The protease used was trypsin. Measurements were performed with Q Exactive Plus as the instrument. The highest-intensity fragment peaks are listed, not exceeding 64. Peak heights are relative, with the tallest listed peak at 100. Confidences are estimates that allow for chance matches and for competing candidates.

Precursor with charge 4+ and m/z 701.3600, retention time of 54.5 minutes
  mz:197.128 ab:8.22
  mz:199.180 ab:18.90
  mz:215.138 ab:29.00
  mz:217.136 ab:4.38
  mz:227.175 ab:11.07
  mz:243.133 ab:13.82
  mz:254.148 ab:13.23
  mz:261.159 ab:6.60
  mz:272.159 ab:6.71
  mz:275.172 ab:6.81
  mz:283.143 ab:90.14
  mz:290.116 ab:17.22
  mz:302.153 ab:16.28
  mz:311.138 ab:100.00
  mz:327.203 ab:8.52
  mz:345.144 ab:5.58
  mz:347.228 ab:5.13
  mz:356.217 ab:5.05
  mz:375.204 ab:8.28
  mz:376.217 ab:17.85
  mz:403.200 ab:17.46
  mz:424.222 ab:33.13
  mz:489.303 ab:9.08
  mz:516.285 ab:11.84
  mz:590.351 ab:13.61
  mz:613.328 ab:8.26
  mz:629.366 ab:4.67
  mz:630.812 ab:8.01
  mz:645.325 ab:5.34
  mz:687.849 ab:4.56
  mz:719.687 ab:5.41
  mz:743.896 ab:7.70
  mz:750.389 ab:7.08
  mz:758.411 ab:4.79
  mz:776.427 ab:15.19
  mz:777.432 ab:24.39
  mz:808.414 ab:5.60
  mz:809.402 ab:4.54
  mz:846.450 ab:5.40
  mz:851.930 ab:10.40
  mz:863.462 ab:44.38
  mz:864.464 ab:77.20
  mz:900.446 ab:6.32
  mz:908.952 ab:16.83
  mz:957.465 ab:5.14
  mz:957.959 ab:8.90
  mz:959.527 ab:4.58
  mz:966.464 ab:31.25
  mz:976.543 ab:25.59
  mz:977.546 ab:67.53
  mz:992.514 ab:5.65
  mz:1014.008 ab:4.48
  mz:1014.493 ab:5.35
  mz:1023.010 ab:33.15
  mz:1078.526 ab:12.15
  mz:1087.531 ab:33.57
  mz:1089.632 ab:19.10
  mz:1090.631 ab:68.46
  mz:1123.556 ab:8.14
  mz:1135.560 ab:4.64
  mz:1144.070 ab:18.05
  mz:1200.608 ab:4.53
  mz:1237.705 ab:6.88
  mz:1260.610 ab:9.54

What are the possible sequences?
ITGMLLEIDNSELLHMLEHHESLK
Conf.: firm

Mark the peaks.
{"y3": 347.228, "y5": 613.328, "y6": 750.389, "y8": 992.514, "y9": 1123.556, "y10": 1260.610, "y10 2+": 630.812, "y12 2+": 743.896, "y13 2+": 808.414, "y14 2+": 851.930, "y15 2+": 908.952, "y16 2+": 966.464, "y17 2+": 1023.010, "y18 2+": 1087.531, "y19 2+": 1144.070, "y20 2+": 1200.608, "b2": 215.138, "b3": 272.159, "b4": 403.200, "b5": 516.285, "b6": 629.366, "b7": 758.411, "y15-NH3 2+": 900.446, "y16-H2O 2+": 957.465, "y16-NH3 2+": 957.959, "y17-H2O 2+": 1014.008, "y17-NH3 2+": 1014.493, "y18-H2O 2+": 1078.526, "y19-NH3 2+": 1135.560, "b2-H2O": 197.128, "b3-H2O": 254.148, "a4": 375.204, "int TGM": 290.116, "int GML": 302.153, "int LLE": 356.217}

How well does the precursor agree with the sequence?
The calculated value is m/z 701.3596, and the resulting error is +0.6 ppm.

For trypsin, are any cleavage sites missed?
Count: 0.